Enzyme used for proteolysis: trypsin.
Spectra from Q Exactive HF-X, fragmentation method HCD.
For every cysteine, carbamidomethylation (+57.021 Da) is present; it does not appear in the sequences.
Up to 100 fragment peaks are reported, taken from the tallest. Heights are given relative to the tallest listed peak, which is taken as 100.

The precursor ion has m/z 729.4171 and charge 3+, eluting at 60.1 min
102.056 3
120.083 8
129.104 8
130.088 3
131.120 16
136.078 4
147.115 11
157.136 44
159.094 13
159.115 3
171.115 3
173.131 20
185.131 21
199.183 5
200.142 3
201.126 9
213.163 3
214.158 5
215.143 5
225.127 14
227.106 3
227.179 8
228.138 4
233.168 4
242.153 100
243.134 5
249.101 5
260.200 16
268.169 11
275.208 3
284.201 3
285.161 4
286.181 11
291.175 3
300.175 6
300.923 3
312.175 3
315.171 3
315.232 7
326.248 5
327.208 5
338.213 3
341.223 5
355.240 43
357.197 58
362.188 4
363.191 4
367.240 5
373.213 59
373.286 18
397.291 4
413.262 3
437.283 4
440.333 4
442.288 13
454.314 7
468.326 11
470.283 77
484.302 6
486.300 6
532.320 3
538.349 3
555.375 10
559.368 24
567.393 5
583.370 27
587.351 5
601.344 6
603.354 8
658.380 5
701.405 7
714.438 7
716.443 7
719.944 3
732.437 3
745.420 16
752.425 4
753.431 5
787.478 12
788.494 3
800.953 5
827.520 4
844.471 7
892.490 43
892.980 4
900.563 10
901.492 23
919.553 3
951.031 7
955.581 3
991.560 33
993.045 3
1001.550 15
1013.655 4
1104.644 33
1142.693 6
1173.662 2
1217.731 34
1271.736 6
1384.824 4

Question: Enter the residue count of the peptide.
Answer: A total of 20 residues.

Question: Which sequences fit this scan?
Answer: AITVNSSELEEIIALAQEKK
Confidence in the match: 90%
Competing matches: none close

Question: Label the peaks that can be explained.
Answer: 102.056 is Imm-E | 129.104 is y1-H2O | 130.088 is y1-NH3 | 147.115 is y1 | 157.136 is a2 | 185.131 is b2 | 268.169 is b3-H2O | 275.208 is y2 | 286.181 is b3 | 315.171 is int TVN | 367.240 is b4-H2O | 532.320 is y4 | 603.354 is y5 | 716.443 is y6 | 787.478 is y7 | 800.953 is y14(2+) | 844.471 is y15(2+) | 892.490 is y16-H2O(2+) | 892.980 is y16-NH3(2+) | 900.563 is y8 | 901.492 is y16(2+) | 951.031 is y17(2+) | 993.045 is y18-NH3(2+) | 1001.550 is y18(2+) | 1013.655 is y9 | 1142.693 is y10 | 1271.736 is y11 | 1384.824 is y12
Apparently also in the isolation window: LQILVFSATIPEK/2 at m/z 729.95, with 242.153 is b2 | 355.240 is b3 | 373.213 is y3 | 468.326 is b4 | 486.300 is y4 | 567.393 is b5 | 587.351 is y5 | 745.420 is y7 | 991.560 is y9 | 1104.644 is y10 | 1217.731 is y11